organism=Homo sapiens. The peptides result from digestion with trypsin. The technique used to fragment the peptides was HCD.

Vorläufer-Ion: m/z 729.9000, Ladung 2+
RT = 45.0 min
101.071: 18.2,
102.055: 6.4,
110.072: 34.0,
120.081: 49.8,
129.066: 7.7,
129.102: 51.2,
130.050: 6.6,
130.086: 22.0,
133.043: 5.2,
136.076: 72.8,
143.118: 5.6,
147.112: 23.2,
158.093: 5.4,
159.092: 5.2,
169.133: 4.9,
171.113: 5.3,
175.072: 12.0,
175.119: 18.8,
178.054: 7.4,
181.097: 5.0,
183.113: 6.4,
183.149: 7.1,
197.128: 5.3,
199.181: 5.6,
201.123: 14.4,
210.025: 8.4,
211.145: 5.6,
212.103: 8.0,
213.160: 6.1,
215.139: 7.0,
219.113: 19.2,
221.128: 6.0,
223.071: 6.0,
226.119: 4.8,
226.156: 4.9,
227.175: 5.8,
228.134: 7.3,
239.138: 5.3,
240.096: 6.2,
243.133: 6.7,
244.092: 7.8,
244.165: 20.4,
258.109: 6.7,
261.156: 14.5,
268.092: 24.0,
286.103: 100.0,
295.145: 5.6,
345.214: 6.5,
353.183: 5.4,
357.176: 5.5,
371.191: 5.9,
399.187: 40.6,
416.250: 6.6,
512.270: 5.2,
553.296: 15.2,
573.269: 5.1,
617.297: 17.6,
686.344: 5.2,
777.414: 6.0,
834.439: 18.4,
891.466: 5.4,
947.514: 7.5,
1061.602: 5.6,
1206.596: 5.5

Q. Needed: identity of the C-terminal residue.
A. It is lysine (K).

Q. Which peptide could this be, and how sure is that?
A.
1. [Acetyl]-DQLLLGPTYATPK (0.90)

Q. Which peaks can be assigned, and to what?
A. b2 at 286.103, immonium Y at 136.076, y1-18 at 129.102, b3 at 399.187, b2-18 at 268.092, y1 at 147.112, y1-17 at 130.086, y2 at 244.165, y8 at 834.439, immonium Q at 101.071, y9 at 947.514, a2 at 258.109, a1 at 130.050, y4 at 416.250, y3 at 345.214, y7 at 777.414, a3 at 371.191, int LL at 227.175, int LG-28 at 143.118, int LL-28 at 199.181, int LG at 171.113, b4 at 512.270, y2-18 at 226.156

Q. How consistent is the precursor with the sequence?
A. Calculated m/z: 729.8956; error: +6.1 ppm.

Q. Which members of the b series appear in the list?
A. b2, b3 and b4.

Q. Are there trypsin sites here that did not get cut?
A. Zero missed sites.